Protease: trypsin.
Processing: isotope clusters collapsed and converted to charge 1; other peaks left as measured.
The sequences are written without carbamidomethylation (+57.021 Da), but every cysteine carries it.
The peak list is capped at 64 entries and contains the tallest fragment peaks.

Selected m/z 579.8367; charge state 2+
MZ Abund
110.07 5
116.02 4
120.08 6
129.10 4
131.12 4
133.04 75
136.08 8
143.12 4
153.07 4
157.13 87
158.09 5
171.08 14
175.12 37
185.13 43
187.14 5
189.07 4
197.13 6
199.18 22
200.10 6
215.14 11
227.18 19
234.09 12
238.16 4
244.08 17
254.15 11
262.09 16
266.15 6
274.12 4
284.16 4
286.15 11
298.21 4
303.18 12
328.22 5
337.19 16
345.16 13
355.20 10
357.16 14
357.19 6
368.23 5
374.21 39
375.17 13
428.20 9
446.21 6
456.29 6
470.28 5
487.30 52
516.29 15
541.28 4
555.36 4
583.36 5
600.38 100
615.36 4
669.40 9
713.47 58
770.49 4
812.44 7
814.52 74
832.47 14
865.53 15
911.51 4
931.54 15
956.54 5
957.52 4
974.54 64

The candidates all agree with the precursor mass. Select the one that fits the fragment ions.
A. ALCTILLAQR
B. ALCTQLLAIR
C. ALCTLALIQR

Selected: A, ALCTILLAQR. Tally of matched b and y ions: 11 for A, 7 for B and 9 for C.

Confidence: 0.99
Explained peaks: {"y1": 175.12, "y2": 303.18, "y3": 374.21, "y4": 487.30, "y5": 600.38, "y6": 713.47, "y7": 814.52, "y8": 974.54, "b2": 185.13, "b3": 345.16, "b4": 446.21, "y1-NH3": 158.09, "y2-NH3": 286.15, "y3-NH3": 357.19, "y5-NH3": 583.36, "y8-H2O": 956.54, "y8-NH3": 957.52, "b4-H2O": 428.20, "b5-H2O": 541.28, "a2": 157.13, "int(TI-CO)": 187.14, "int(TI-H2O)": 197.13, "int(IL-CO)": 199.18, "int(AQ)": 200.10, "int(TI)": 215.14, "int(IL)": 227.18, "int(CT-CO)": 234.09, "int(CT-H2O)": 244.08, "int(CT)": 262.09, "int(LC)": 274.12, "int(LLA)": 298.21, "int(TIL)": 328.22, "int(LCT-H2O)": 357.16, "int(LCT)": 375.17, "imm. C(cam)": 133.04}